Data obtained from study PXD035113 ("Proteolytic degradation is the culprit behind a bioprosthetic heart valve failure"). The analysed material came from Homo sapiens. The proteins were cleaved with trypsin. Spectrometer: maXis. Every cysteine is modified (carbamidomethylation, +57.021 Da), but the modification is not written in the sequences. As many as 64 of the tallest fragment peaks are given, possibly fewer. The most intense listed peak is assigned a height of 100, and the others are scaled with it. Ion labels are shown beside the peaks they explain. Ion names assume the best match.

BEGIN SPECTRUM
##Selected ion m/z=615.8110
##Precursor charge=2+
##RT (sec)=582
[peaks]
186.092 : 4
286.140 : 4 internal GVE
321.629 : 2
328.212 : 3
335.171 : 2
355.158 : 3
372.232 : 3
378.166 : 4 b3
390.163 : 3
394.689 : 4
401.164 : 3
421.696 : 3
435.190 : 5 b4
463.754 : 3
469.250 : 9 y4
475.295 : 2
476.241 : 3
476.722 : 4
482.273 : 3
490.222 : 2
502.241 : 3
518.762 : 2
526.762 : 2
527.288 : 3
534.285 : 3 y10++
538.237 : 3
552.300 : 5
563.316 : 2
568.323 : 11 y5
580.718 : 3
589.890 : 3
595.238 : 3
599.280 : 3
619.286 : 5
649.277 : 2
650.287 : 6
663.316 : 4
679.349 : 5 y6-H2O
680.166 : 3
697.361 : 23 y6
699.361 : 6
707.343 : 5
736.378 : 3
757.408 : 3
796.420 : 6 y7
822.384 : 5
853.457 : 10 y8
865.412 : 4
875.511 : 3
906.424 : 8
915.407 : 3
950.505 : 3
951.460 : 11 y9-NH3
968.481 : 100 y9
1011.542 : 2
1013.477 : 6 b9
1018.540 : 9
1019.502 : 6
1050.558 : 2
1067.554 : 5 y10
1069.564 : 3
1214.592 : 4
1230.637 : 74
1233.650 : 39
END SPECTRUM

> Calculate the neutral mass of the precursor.
1229.607 Da, where the mass equals 2 times (m/z − 1.00728).

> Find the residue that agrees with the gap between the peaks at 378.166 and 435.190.
A residue mass of 57.021, that of glycine (G), matches the observed gap of 57.024.

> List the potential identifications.
YVDGVEVHNAK
Certainty: 0.99
Close rivals: none

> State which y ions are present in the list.
y4, y5, y6, y7, y8, y9 and y10.

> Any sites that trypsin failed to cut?
No missed cleavages.

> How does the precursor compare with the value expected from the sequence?
Against the calculated m/z of 615.8093, the error is +2.8 ppm.